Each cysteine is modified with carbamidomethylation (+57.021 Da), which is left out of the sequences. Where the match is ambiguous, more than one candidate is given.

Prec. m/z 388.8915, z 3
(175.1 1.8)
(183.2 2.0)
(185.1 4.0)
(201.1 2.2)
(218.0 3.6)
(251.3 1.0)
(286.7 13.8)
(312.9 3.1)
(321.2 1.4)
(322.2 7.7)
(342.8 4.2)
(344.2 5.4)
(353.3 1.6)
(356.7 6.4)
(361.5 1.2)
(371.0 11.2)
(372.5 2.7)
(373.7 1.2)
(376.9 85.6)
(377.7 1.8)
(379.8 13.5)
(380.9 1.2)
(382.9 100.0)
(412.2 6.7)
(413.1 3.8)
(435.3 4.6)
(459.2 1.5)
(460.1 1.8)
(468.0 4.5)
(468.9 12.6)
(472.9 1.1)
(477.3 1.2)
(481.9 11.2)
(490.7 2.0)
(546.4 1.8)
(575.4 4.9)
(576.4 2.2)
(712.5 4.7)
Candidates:
1. EVLK[Label:13C(6)15N(2)]DHLHR[Label:13C(6)15N(4)]: very high, 99%
Chemical formula: C38[13C]12H83N11[15N]6O14; Theoretical neutral mass: 1163.6530 Da; Precursor mass error: -0.3 ppm; Source protein: Ribosomal RNA small subunit methyltransferase H (rsmH, A6QG79); Position in protein: 63-71; Order taken from the database: E1-V2
Fragment annotation:
(175.1 1.8) (?)
(183.2 2.0) (?)
(185.1 4.0) (y1)
(201.1 2.2) (a2)
(218.0 3.6) (?)
(251.3 1.0) (?)
(286.7 13.8) (y4++)
(312.9 3.1) (?)
(321.2 1.4) (?)
(322.2 7.7) (y2)
(342.8 4.2) (?)
(344.2 5.4) (y5++)
(353.3 1.6) (?)
(356.7 6.4) (b6-H2O++)
(361.5 1.2) (?)
(371.0 11.2) (?)
(372.5 2.7) (?)
(373.7 1.2) (?)
(376.9 85.6) (?)
(377.7 1.8) (?)
(379.8 13.5) (?)
(380.9 1.2) (?)
(382.9 100.0) (parent-H2O+++)
(412.2 6.7) (y6++)
(413.1 3.8) (?)
(435.3 4.6) (y3)
(459.2 1.5) (?)
(460.1 1.8) (?)
(468.0 4.5) (?)
(468.9 12.6) (y7++)
(472.9 1.1) (?)
(477.3 1.2) (?)
(481.9 11.2) (b8-H2O++)
(490.7 2.0) (?)
(546.4 1.8) (?)
(575.4 4.9) (b5-H2O)
(576.4 2.2) (b5-H2O isotope)
(712.5 4.7) (b6-H2O)

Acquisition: The sample is from Staphylococcus aureus subsp. aureus str. Newman. Proteins were proteolysed with trypsin. MS/MS fragmentation: CID. Expect fragment mass errors of up to 0.5 m/z.